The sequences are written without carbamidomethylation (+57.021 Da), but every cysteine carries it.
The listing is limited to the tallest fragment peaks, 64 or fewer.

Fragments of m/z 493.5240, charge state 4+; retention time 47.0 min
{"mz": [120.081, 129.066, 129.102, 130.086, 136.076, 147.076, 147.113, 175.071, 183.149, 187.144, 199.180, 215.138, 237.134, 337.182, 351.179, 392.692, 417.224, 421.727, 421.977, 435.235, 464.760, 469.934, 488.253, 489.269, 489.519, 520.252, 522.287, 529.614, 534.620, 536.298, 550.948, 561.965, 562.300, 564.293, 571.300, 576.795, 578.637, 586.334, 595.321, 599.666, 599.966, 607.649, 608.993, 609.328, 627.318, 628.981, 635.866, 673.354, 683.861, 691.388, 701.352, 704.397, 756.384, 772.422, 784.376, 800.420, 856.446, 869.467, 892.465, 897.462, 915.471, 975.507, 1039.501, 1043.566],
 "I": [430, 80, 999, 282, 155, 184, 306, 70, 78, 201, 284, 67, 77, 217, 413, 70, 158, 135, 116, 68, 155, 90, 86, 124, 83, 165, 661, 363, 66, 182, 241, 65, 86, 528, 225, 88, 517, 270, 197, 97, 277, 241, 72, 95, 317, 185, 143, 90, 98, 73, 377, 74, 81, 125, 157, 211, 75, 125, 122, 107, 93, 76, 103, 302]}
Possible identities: {"RPYFHVKPLERCQLK": "99%"}
Mods: only the fixed ones
Elemental formula: C90H143N27O21S
Mass error: -0.2 ppm
Explained intensity: 55%
Bond coverage: 7 of 14
Source protein: Pre-mRNA-processing factor 39 isoform X1 (LOC113504863, A0A7E5WSK8)
Observed mass: 1970.067 Da
Order not fixed by the main ion series: R1-Y3, P8-Q13
Peak assignments:
y1-H2O	129.10
y8^2	522.29
b4	564.29
F immonium	120.08
b5^2	351.18
b5	701.35
y1	147.11
y8	1043.57
y1-NH3	130.09
y9^2	586.33
b13^3	571.30
b6	800.42
a4	536.30
b3	417.22
internal-PLERCQ	784.38
Y immonium	136.08
b7^2	464.76
y10^2	635.87
a6	772.42
prec-NH3^4	489.27
b14^3 13C	609.33
y11^3	469.93
a5	673.35
prec-NH3^4 13C	489.52
b2-NH3	237.13
b13^2	856.45
b14^3	608.99

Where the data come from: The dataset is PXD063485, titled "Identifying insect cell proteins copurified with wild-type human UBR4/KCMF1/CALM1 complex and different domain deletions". The material is from Trichoplusia ni. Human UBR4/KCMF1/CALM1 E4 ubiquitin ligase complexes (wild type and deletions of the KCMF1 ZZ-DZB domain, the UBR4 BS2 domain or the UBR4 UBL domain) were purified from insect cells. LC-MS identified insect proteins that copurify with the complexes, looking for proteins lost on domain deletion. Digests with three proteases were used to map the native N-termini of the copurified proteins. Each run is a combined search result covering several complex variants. Conditions of this sample: strain: High Five cells; material: purified recombinant human UBR4/KCMF1/CALM1 complex with copurified insect proteins; extract: HisTrap affinity and size-exclusion purification. Enzyme: trypsin. Spectra from Orbitrap Exploris 480, fragmentation method HCD.